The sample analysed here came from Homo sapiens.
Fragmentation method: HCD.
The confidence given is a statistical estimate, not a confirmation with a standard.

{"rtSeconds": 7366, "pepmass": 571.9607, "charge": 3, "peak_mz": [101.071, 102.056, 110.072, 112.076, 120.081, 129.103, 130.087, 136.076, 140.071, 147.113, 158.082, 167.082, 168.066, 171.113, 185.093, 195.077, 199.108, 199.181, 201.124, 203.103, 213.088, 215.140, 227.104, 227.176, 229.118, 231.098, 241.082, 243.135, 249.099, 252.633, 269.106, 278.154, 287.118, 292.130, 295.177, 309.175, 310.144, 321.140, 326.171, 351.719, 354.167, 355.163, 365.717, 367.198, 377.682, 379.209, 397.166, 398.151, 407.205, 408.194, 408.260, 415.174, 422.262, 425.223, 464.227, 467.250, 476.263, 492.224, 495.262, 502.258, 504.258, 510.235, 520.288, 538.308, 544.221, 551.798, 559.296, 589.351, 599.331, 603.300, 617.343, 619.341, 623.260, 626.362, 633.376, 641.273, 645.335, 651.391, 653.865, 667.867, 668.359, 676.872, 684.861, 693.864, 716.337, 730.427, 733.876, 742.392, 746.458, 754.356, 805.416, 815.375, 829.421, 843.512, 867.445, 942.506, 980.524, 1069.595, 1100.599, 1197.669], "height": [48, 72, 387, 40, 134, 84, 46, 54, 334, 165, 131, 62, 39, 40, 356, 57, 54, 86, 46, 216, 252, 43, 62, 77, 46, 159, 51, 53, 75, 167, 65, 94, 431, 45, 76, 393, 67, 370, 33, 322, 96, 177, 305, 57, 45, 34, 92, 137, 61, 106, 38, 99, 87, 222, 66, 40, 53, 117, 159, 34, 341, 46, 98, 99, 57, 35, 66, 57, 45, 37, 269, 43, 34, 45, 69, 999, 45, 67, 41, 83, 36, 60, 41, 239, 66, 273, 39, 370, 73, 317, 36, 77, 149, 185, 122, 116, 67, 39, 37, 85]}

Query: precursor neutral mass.
It comes to 1712.860 Da, via (m/z − 1.00728) × 3.

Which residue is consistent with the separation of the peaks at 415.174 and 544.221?
Gap of 129.047 observed, consistent with residue mass 129.043 for glutamate (E).

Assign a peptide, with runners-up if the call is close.
ETPPTAHLILPEQHM, probability 99%

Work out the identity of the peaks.
immonium Q (101.071), a1 (102.056), immonium H (110.072), internal-TP-CO (171.113), internal-TP (199.108), internal-LI-CO (199.181), a2 (203.103), b2-H2O (213.088), internal-PE (227.104), internal-LI (227.176), b2 (231.098), y2-H2O (269.106), y2 (287.118), y5++ (321.140), internal-PEQ (355.163), internal-PPTA (367.198), y6++ (377.682), y3-H2O (397.166), y3-NH3 (398.151), internal-PTAH (407.205), y3 (415.174), y7-H2O++ (425.223), internal-PEQH (492.224), y13+++ (495.262), internal-PPTAH (504.258), internal-PTAHL (520.288), y4 (544.221), y9++ (559.296), internal-PPTAHL (617.343), y5-H2O (623.260), internal-PTAHLI (633.376), y5 (641.273), y11++ (645.335), y12-H2O++ (684.861), y12++ (693.864), b7-H2O (716.337), y13-NH3++ (733.876), y13++ (742.392), y6 (754.356), b8-H2O (829.421), y7 (867.445), b9-H2O (942.506), y8 (980.524)